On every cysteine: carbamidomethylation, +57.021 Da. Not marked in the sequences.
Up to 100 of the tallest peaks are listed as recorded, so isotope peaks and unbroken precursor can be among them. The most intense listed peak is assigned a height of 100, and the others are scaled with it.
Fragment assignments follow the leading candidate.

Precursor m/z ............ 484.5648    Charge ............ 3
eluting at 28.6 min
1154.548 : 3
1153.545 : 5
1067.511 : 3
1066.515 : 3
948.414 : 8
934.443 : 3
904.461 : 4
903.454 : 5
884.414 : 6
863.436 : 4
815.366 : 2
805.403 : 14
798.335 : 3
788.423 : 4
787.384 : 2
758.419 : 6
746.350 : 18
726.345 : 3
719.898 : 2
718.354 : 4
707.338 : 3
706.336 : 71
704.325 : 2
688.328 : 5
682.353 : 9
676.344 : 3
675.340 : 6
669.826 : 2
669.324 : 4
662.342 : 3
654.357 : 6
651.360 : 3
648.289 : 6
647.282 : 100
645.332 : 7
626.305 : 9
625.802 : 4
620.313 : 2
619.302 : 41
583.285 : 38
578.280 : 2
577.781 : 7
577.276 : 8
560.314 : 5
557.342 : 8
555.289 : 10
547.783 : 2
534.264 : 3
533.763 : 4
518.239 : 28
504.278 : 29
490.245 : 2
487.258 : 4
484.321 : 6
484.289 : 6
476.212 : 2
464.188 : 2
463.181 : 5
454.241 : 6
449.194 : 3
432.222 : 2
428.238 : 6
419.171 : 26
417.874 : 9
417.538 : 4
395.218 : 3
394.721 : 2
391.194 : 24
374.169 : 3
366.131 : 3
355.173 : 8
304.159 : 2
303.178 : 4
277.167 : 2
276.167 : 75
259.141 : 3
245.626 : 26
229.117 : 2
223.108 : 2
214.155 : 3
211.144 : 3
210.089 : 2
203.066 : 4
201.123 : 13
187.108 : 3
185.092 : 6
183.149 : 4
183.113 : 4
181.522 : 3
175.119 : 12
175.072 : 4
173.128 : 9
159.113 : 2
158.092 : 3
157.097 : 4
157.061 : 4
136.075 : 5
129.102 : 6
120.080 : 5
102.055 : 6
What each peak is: 175.119 y1 +R | 276.167 y2 +T | 391.194 y3 +D | 504.278 y4 +I | 619.302 y5 +D | 706.336 y6 +S | 805.403 y7 +V | 934.443 y8 +E | 419.171 b3 +RM(+15.99)D | 210.089 b3^2+ | 518.239 b4 +V | 647.282 b5 +E | 746.350 b6 +V | 948.414 b8 +SD | 158.092 y1-NH3 | 259.141 y2-NH3 | 374.169 y3-NH3 | 688.328 y6-H2O | 355.173 b3-CH4SO | 454.241 b4-CH4SO | 583.285 b5-CH4SO | 682.353 b6-CH4SO | 815.366 b7-H2O | 884.414 b8-CH4SO | 490.245 a4 | 718.354 a6 | 726.345 precursor^2+ | 159.113 VS-CO internal | 175.072 SD-CO internal | 187.108 VS internal | 203.066 SD internal | 229.117 VE internal | 102.055 immonium E | 277.167 y2 M+1 | 648.289 b5 M+1 | 707.338 y6 M+1
Possible identities:
#1 RM(+15.99)DVEVSDIDTR [very high]
Mods: oxidation on M2 | Formula: C57H98N18O24S | Calculated mass: 1450.6722 Da | Bond coverage: 9 of 11 | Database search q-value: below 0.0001 | From protein: Microtubule-binding protein (TGME49_249990, A0A125YQ73) | Species: Toxoplasma gondii | Observed mass: 1450.673 Da | Order taken from the database: R1-D3
Looks chimeric with: LSPSYDIDKEQR/3 at m/z 484.24, with 201.123 b2 | 303.178 y2 | 432.222 y3 | 560.314 y4 | 675.340 y5 | 788.423 y6 | 903.454 y7 | 1066.515 y8 | 1153.545 y9

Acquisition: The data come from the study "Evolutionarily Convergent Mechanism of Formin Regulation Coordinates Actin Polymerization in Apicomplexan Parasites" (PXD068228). organism=Toxoplasma gondii ME49. Proteolysis: trypsin. The mass spectrometer used for acquisition was Orbitrap Eclipse.